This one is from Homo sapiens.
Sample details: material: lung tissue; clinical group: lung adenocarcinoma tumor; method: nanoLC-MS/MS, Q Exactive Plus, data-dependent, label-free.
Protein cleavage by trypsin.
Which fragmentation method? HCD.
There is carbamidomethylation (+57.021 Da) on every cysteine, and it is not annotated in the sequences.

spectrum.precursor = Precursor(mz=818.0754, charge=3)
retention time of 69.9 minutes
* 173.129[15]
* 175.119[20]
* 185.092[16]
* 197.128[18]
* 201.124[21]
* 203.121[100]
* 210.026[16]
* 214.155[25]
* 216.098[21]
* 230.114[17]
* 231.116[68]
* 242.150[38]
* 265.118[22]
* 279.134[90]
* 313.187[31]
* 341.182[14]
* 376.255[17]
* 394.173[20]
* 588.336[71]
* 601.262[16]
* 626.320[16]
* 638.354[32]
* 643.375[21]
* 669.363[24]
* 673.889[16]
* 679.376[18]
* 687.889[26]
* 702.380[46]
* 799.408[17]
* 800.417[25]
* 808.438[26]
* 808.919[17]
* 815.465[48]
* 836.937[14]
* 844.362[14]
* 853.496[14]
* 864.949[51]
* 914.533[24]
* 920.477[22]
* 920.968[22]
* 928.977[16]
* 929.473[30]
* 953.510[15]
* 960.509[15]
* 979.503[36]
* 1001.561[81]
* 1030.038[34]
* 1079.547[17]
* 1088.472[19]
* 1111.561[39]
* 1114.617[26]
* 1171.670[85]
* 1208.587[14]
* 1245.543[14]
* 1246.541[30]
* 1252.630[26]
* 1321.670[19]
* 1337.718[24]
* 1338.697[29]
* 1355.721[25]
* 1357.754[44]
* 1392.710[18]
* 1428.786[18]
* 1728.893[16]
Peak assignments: 203.121 [a2], 1171.670 [y11], 1001.561 [y9], 588.336 [y5], 231.116 [b2], 864.949 [y17++], 815.465 [y7], 702.380 [y6], 1357.754 [y12], 1111.561 [y21++], 979.503 [y19++], 1030.038 [y20++], 929.473 [y18++ M+1], 914.533 [y8], 920.477 [y18-NH3++], 265.118 [internal-YT], 201.124 [internal-IS], 1428.786 [y13], 679.376 [y12++], 376.255 [y3], 230.114 [internal-TQ], 799.408 [y15-NH3++], 928.977 [y18++], 1728.893 [y17], 173.129 [internal-IS-CO], 341.182 [internal-PN[+0.9840]K]
Suggested sequence: VMYTTQGGGEAWGISVLNPN[+0.9840]KTK, probability 98%
Modifications: deamidation on N20
Formula: C108H170N28O35S
Monoisotopic mass: 2451.2104 Da
Error: -2.5 ppm
Intensity explained: 53%
Bond coverage: 14 of 22
Protein's organism: Homo sapiens
Residues the ladder does not order: V1-M2, G7-E10, G13-I14, P19-N20, K21-K23